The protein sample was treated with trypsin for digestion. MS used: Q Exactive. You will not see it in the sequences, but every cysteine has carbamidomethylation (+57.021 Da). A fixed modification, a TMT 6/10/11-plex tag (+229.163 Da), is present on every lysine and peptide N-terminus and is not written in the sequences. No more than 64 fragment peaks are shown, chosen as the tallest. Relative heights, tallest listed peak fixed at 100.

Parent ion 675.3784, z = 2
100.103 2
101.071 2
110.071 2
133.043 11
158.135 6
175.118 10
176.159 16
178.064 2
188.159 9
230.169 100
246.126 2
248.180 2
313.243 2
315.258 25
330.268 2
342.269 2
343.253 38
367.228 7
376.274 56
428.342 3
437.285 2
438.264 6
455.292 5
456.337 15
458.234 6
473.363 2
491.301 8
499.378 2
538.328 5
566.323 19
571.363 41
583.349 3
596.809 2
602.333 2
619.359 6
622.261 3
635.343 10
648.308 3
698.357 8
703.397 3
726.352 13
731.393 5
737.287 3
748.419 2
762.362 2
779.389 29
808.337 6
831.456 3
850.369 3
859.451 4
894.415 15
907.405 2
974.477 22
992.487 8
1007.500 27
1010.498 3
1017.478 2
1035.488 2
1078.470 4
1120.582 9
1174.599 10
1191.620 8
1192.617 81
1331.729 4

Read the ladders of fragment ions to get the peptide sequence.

Neutral mass 1348.742 Da (precursor m/z 675.3784, 2+).

Reading from the C-terminal end, the y series starts at water plus a proton (19.018):
y1 376.274: +357.256 = K(+229.16)
y2 491.301: +115.027 = D
y3 619.359: +128.058 = Q
y4 779.389: +160.030 = C(+57.02)
y5 894.415: +115.026 = D
y6 1007.500: +113.085 = L/I
The gap from the last y ion to the whole peptide (MH+) is 342.25, which corresponds to L/I with the terminal +229.16

The b ions, taken from the N-terminus, build up from a proton (1.007):
b1 343.253: +342.246 = L/I with the terminal +229.16
b2 456.337: +113.084 = L/I
b3 571.363: +115.026 = D
b4 731.393: +160.030 = C(+57.02)
b5 859.451: +128.058 = Q
b6 974.477: +115.026 = D
Gap between the last b ion and the whole peptide (MH+, less water): 357.26 = K(+229.16)

The matched sequence, ILDCQDK, has a theoretical mass of 1348.743 Da. The steps do not tell L from I, so the letters chosen there are not shown by the ladders.

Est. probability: 99%
Interpreted peaks: {"230.169": "intact tag", "376.274": "y1", "571.363": "b3", "343.253": "b1", "779.389": "y4", "1007.500": "y6", "315.258": "a1", "974.477": "b6", "894.415": "y5", "456.337": "b2", "133.043": "imm C(cam)", "491.301": "y2", "619.359": "y3", "731.393": "b4", "859.451": "b5", "428.342": "a2", "831.456": "a5", "703.397": "a4", "101.071": "imm Q", "602.333": "y3-17", "762.362": "y4-17"}